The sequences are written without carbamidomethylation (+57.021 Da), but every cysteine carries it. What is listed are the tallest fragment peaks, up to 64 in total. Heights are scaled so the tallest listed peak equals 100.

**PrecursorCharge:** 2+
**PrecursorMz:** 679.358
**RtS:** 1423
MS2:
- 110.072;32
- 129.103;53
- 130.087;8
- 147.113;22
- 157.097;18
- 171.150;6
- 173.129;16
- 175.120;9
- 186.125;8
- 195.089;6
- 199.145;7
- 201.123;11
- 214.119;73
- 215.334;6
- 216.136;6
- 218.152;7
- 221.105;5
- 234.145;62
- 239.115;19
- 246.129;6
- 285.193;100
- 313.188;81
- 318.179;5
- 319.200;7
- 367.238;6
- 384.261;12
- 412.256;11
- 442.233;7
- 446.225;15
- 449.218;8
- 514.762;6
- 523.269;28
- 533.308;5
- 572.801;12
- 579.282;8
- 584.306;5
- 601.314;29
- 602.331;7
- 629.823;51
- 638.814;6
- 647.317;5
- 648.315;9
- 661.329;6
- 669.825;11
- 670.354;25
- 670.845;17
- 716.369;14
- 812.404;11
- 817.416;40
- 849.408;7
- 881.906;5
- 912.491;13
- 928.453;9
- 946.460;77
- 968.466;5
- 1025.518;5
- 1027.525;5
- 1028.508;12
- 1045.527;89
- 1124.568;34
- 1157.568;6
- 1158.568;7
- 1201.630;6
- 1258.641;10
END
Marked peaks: y1 at 147.113 | y2 at 234.145 | y4 at 446.225 | y5 at 602.331 | y6 at 716.369 | y7 at 817.416 | y8 at 946.460 | y9 at 1045.527 | y9++ at 523.269 | y10++ at 572.801 | y11++ at 601.314 | y12 at 1258.641 | y12++ at 629.823 | b2 at 157.097 | b3 at 214.119 | b4 at 313.188 | b5 at 412.256 | b9 at 912.491 | b11 at 1124.568 | y1-NH3 at 130.087 | y2-H2O at 216.136 | y8-H2O at 928.453 | y9-H2O at 1027.525 | y9-NH3 at 1028.508 | a2 at 129.103 | a3 at 186.125 | a4 at 285.193 | a5 at 384.261 | precursor-H2O++ at 670.354 | precursor-NH3++ at 670.845 | internal VV-CO at 171.150 | internal VV at 199.145
Interpretation: VGGVVETNRPDSK
Est. probability: 99%
Other candidates: none
Elemental formula: C56H96N18O21
Calculated mass: 1356.6997 Da
Cleavages seen: 11 of 12
Protein: PCI domain-containing protein (Esi_0007_0232, D8LRX3)
Residues the ladder does not order: P10-D11

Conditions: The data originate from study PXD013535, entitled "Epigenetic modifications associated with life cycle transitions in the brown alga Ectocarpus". Material from Ectocarpus siliculosus was analysed. Sample conditions: strain: Ec32; material: histones from isolated nuclei; extract: acid-extracted histones, SDS-PAGE gel band, protease digest. The proteins were cleaved with trypsin. Precursors were fragmented using HCD; instrument: Q Exactive HF-X.